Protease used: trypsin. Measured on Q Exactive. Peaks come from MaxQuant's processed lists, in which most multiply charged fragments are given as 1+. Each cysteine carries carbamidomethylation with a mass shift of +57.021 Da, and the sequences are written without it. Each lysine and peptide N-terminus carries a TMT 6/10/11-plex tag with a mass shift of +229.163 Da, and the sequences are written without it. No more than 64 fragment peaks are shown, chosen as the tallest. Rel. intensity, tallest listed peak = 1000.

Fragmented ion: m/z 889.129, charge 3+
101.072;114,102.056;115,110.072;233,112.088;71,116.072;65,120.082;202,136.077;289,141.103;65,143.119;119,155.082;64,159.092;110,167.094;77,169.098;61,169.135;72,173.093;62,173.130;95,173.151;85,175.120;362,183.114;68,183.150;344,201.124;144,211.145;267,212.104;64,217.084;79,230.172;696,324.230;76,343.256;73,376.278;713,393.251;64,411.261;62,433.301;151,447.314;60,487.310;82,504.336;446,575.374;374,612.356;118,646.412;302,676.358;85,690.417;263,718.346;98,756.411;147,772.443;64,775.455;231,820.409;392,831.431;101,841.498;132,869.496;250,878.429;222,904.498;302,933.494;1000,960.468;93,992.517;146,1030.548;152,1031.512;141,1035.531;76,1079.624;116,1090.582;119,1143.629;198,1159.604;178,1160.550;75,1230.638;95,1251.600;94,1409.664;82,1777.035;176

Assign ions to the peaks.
{"376.278": "y1", "504.336": "y2", "575.374": "y3", "646.412": "y4", "775.455": "y5", "904.498": "y6", "1035.531": "y7", "676.358": "b4", "820.409": "b6", "933.494": "b7", "1030.548": "b8", "1143.629": "b9", "487.310": "y2-NH3", "612.356": "b4-CH4SO", "756.411": "b6-CH4SO", "869.496": "b7-CH4SO", "324.230": "int. LPI", "411.261": "int. PIIS", "101.072": "imm. Q", "102.056": "imm. E", "230.172": "cleaved tag"}

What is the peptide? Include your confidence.
M(+15.99)LADSGLPIISADTMEEAAQK (prob. 99%)

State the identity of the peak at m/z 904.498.
The m/z 904.498 peak is y6, meaning the last 6 residues (EEAAQK), charge 1+.

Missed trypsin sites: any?
Missed cleavages: none.

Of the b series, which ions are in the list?
b4, b6, b7, b8 and b9.